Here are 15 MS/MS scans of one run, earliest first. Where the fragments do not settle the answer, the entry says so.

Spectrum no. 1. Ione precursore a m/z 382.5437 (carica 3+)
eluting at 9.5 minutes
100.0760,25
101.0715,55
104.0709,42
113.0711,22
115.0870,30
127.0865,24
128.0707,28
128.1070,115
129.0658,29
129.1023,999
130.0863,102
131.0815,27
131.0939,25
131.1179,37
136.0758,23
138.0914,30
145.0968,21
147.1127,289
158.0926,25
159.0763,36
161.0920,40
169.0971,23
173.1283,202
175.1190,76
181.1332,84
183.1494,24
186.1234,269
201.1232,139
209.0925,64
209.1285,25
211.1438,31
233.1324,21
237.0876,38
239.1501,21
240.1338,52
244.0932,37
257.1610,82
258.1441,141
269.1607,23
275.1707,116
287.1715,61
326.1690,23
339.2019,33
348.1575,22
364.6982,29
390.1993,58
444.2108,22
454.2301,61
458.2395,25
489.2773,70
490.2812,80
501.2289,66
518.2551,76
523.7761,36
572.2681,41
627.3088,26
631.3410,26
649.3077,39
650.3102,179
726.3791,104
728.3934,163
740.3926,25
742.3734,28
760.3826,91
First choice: KKENDLEAAK, weak, 40%; alternatively another sequence or form, weak, 60%
Observed mass: 1144.609 Da
Labelled peaks:
b2^2 129.1023
y1-NH3 130.0863
y3^2 145.0968
y1 147.1127
y2-NH3 201.1232
b6^2 364.6982
b6 728.3934
y7-H2O 742.3734
y7 760.3826

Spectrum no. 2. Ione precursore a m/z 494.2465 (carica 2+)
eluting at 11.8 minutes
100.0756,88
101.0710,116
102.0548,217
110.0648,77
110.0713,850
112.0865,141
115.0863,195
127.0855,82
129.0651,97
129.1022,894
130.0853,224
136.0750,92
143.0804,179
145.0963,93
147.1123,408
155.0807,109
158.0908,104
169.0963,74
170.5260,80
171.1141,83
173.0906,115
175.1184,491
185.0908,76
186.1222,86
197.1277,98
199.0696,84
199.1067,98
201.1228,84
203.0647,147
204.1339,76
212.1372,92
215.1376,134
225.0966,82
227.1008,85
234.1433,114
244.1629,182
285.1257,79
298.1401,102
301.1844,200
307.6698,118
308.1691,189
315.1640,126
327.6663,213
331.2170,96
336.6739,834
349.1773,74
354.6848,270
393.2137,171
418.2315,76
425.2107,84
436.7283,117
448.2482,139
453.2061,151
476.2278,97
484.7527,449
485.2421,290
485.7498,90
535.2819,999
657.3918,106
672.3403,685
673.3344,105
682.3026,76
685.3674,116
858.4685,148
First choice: DSIHSVSSR, very strong, 98%
Modified residues: none
Chemical formula: C39H66N14O16
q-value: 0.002
Observed mass: 986.478 Da
Order not fixed by the main ion series: none
Labelled peaks:
imm(H) 110.0713
imm(R-NH3) 112.0865
y1-NH3 158.0908
y1 175.1184
internal SI 201.1228
b2 203.0647
internal HS 225.0966
b3-H2O 298.1401
y6-H2O^2 327.6663
y6^2 336.6739
y3 349.1773
y7^2 393.2137
a4 425.2107
y8^2 436.7283
y4 448.2482
b4 453.2061
precursor-H2O^2 485.2421
y5 535.2819
y6 672.3403

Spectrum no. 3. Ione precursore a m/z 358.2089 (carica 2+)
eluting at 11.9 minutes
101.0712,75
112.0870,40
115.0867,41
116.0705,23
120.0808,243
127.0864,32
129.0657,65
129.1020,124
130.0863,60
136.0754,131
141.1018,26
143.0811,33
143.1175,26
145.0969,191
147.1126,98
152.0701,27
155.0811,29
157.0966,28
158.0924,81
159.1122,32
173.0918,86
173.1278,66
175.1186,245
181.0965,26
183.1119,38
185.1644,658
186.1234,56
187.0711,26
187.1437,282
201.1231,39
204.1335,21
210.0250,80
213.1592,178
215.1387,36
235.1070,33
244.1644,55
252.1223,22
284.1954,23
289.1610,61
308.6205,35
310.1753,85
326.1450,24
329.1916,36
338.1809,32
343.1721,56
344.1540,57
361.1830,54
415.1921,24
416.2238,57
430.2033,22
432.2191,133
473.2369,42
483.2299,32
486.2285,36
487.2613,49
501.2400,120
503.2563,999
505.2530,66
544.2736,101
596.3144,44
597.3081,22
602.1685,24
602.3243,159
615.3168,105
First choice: LVAAGER, moderate, 80%; alternatively another sequence or form, very weak, 20%
Observed mass: 714.403 Da
Labelled peaks:
internal AG-CO 101.0712
imm(R-NH3) 112.0870
internal AA-CO 115.0867
internal AG 129.0657
internal AA 143.0811
y1-NH3 158.0924
y1 175.1186
a2 185.1644
internal GE 187.0711
b2 213.1592
b3 284.1954
y3-H2O 343.1721
y3-NH3 344.1540
y3 361.1830
y4-NH3 415.1921
y4 432.2191
y5-NH3 486.2285
y5 503.2563
y6 602.3243

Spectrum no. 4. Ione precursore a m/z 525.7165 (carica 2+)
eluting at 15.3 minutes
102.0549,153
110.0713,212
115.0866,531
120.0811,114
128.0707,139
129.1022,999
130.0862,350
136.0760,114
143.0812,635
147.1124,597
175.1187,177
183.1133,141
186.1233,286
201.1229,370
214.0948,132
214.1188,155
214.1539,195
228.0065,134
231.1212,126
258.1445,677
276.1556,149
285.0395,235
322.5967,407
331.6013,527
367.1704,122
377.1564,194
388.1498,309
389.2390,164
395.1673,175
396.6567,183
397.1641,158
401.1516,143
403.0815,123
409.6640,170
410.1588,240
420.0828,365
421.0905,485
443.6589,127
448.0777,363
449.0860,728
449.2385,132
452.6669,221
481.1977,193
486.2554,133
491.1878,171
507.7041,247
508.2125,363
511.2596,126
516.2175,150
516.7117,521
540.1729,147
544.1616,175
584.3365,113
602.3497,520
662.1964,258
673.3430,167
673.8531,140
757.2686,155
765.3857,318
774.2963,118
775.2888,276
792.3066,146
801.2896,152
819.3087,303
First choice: no peptide assigned
Observed mass: 1049.418 Da

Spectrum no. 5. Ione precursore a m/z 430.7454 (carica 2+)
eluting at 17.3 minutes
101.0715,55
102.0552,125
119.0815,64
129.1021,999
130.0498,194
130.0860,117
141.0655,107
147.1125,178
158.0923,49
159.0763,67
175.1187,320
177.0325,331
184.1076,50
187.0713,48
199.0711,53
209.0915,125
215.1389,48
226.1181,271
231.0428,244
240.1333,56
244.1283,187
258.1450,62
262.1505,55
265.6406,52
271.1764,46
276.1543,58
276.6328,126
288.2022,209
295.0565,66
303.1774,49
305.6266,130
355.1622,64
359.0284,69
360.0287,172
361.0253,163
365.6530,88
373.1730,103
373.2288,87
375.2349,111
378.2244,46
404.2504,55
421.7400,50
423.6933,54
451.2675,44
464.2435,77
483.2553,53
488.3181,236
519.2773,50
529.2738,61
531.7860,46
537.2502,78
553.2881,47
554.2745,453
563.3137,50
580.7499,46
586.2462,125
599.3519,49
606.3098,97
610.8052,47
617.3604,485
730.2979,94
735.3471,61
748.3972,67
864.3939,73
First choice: DKEILSR, strong, 90%
Modified residues: none
Chemical formula: C36H65N11O13
Observed mass: 859.476 Da
Order not fixed by the main ion series: none
Labelled peaks:
imm(E) 102.0552
y1-NH3 158.0923
y1 175.1187
b2-H2O 226.1181
b2 244.1283
y2 262.1505
b3-H2O 355.1622
b3 373.1730
y6^2 373.2288
y3 375.2349
precursor-H2O^2 421.7400
y4 488.3181
y5 617.3604

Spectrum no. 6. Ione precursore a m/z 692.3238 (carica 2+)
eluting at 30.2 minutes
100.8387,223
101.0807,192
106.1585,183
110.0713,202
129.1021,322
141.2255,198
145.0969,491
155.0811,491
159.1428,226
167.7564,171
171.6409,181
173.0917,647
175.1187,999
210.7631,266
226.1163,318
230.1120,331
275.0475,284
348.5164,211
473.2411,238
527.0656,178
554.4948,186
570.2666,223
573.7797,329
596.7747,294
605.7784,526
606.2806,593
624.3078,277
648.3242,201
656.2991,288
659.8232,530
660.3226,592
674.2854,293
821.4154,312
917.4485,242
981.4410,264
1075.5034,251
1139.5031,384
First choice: unidentified
Observed mass: 1382.633 Da

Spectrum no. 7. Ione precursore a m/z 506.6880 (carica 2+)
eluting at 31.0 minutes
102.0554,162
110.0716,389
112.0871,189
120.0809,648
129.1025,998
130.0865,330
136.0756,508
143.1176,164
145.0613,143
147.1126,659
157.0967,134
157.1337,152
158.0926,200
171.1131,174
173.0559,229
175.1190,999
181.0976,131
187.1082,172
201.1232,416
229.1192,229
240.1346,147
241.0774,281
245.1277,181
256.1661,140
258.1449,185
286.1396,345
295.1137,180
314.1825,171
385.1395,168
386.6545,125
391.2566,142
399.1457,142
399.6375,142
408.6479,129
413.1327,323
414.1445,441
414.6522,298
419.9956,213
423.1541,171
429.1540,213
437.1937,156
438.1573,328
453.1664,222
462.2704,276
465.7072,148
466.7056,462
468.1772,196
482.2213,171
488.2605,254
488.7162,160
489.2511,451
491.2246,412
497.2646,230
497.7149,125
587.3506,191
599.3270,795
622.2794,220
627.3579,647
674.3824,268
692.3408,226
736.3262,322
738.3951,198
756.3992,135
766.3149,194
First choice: no reliable match
Observed mass: 1011.361 Da

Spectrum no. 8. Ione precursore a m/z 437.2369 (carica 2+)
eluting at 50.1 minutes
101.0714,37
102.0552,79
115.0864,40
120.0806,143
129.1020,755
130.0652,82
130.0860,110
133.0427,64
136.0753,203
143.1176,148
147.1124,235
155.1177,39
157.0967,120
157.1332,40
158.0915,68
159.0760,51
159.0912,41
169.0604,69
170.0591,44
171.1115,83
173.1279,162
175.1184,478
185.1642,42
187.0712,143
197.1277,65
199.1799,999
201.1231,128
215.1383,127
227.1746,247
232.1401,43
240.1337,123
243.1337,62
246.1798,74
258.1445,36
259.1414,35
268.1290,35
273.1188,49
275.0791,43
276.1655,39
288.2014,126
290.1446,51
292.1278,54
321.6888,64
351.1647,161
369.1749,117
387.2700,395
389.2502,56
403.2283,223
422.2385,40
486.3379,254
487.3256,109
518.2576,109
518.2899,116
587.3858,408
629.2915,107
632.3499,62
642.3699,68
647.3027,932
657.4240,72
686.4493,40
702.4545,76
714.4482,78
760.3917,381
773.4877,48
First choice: LLEDLDR, strong, 95%
Modified residues: none
Chemical formula: C37H64N10O14
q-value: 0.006
Observed mass: 872.459 Da
Order not fixed by the main ion series: none
Labelled peaks:
imm(E) 102.0552
y1-NH3 158.0915
y1 175.1184
a2 199.1799
b2 227.1746
y2-NH3 273.1188
y2 290.1446
y3 403.2283
y4 518.2576
y5-H2O 629.2915
y5 647.3027

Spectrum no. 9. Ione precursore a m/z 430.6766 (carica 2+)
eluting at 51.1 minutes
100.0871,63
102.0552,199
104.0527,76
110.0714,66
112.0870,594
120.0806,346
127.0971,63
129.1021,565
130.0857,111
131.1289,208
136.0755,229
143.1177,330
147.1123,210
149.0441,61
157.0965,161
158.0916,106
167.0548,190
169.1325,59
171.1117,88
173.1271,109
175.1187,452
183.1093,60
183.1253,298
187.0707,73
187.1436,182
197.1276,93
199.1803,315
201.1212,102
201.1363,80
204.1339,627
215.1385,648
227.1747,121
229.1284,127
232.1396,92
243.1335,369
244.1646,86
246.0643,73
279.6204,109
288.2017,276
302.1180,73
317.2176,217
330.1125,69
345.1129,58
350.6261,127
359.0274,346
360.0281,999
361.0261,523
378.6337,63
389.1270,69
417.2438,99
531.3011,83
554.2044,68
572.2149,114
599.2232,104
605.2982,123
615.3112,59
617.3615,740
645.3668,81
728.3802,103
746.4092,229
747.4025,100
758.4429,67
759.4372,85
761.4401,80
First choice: unknown
Observed mass: 859.339 Da

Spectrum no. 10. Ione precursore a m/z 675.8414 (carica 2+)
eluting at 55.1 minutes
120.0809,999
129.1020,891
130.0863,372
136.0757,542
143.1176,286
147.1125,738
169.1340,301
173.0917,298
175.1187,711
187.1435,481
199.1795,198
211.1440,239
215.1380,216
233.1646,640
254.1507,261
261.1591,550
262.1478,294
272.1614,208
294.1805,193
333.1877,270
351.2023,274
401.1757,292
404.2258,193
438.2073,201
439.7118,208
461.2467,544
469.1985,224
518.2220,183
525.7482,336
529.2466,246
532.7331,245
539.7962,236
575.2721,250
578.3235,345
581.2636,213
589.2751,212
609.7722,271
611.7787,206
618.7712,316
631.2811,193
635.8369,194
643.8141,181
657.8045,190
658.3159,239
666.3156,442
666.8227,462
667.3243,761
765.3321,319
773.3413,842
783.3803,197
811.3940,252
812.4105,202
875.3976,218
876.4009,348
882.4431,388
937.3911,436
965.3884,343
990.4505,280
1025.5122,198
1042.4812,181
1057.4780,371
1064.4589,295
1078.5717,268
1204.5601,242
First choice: REDGSIDLNGFK, moderate, 65%; alternatively another sequence or form, very weak, 35%
Observed mass: 1349.668 Da
Labelled peaks:
imm(F) 120.0809
y1-H2O 129.1020
y1-NH3 130.0863
y1 147.1125
y2 294.1805
y3 351.2023
b3 401.1757
b10^2 529.2466
y5 578.3235
y11-NH3^2 589.2751
b6 658.3159
precursor-H2O^2 666.8227
precursor-NH3^2 667.3243
b7 773.3413
b10 1057.4780
b11 1204.5601

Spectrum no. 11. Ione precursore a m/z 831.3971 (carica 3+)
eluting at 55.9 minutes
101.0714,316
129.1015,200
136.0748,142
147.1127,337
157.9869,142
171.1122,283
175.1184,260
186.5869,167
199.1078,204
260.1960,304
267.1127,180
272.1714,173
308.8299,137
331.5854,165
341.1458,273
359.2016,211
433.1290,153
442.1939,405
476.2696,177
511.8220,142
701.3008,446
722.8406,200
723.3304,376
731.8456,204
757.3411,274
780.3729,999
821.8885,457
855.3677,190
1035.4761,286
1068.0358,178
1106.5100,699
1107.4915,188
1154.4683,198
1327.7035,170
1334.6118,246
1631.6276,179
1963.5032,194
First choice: unidentified
Observed mass: 2491.169 Da

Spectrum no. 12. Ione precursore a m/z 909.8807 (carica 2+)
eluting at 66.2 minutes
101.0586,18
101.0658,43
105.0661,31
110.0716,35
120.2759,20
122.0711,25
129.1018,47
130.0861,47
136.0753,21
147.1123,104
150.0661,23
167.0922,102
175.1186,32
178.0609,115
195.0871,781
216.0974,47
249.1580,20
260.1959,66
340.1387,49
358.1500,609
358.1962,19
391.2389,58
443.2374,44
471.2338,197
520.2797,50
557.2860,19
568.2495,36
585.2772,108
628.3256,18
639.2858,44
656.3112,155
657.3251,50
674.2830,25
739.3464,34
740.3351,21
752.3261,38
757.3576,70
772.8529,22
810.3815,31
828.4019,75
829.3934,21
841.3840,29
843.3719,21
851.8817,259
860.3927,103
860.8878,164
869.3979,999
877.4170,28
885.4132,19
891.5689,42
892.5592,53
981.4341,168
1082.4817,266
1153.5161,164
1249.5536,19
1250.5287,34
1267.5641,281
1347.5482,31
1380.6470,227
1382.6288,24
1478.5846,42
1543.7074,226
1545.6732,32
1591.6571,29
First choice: no confident match
Observed mass: 1817.747 Da

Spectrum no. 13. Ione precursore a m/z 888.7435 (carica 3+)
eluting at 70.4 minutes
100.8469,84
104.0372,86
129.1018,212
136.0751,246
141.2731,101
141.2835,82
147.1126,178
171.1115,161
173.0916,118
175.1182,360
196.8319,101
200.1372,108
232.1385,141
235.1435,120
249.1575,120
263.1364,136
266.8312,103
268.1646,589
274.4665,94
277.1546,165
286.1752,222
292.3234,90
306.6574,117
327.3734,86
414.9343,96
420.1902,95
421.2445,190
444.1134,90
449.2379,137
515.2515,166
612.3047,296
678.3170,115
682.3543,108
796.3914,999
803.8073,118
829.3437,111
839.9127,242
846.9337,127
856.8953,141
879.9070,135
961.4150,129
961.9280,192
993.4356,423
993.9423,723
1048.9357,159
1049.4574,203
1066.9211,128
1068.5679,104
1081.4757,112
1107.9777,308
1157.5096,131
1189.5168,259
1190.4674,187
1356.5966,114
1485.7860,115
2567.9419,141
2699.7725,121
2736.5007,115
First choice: not identified
Observed mass: 2663.209 Da

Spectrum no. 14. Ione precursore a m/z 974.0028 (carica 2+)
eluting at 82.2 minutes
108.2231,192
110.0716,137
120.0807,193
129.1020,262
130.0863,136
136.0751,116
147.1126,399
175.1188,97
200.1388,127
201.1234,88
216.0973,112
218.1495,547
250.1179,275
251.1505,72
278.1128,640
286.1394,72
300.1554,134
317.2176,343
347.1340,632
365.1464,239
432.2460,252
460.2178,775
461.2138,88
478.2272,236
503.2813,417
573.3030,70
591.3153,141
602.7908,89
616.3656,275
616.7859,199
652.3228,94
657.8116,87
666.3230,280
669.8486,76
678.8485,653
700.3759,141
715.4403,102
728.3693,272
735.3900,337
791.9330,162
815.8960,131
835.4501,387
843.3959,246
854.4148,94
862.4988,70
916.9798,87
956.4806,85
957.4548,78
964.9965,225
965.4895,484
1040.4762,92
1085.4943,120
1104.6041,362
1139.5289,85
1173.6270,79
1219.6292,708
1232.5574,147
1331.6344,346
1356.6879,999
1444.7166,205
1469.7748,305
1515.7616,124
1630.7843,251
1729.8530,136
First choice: no confident match
Observed mass: 1945.991 Da

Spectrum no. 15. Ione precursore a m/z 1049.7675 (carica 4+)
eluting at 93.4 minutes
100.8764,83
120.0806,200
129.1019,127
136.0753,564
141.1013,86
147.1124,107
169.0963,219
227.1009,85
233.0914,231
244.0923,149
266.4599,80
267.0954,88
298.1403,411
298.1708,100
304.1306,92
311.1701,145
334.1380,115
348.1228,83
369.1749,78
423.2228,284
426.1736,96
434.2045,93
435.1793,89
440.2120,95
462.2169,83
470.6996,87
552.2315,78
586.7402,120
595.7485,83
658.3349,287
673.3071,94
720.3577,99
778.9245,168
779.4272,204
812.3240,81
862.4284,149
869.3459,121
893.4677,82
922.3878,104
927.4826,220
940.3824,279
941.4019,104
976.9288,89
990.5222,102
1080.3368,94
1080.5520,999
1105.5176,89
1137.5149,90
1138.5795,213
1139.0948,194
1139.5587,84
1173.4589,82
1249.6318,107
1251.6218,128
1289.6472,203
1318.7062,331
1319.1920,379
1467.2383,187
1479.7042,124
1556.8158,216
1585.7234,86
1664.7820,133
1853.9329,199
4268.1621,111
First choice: no peptide assigned
Observed mass: 4195.041 Da

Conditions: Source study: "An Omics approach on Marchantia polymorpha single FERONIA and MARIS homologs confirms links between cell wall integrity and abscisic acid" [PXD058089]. The material is from Marchantia polymorpha. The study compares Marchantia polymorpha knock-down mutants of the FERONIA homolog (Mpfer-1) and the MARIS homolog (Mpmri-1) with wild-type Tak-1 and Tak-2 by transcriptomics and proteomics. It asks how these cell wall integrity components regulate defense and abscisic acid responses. Sample details: run type: fraction series; material: thallus with rhizoids; pooled conditions: Tak-1, Tak-2, Mpfer-1, Mpmri-1; extract: strong cation exchange fractionation; fraction: SCX fraction 7. Digestion: trypsin. The peptide ions were fragmented by HCD; the mass spectrometer was Q Exactive Plus.